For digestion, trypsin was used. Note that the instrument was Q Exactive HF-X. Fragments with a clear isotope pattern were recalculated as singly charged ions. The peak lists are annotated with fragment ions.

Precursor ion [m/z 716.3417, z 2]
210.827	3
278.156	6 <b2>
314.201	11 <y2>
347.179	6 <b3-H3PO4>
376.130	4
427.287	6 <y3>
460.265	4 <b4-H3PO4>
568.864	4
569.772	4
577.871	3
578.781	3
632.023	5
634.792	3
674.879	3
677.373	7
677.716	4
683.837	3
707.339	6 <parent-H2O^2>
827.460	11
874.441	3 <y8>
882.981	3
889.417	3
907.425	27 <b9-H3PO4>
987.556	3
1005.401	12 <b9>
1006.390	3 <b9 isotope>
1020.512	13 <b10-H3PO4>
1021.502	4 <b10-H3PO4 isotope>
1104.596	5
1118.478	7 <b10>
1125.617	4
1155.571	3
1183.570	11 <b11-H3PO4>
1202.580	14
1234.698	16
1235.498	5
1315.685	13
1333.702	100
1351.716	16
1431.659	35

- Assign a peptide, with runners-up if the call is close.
  R[Label:13C(6)]DS[Phospho]LTGSSDLYK[Label:2H(4)] - very strong

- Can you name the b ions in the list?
  b2, b9 and b10.

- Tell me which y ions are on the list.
  y2, y3 and y8.

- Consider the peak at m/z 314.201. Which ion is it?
  m/z 314.201 is assigned as y2, that is, the last 2 residues (YK), charge 1+.

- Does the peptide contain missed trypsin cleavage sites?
  None.